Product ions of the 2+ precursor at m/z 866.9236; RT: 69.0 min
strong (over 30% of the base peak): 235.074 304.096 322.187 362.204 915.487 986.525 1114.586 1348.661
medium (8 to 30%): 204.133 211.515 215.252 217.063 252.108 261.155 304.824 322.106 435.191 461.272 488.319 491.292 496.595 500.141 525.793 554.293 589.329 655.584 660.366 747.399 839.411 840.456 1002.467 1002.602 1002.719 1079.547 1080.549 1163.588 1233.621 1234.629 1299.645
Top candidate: IAHNAM(ox)YGAGQDIVTR
Estimated confidence: 60%
Runners-up: anything else, probability 40%
Fragment matches: 322.19 b3, 488.32 y4, 1079.55 y10, 1233.62 y12-CH4SO, 1234.63 y12-CH4SO+i

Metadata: Sample: Chlorobaculum tepidum TLS. Sample details: material: whole cell lysate; time: 40 hours post incubation. Proteolysis was carried out with trypsin. Tandem mass spectra were obtained by HCD.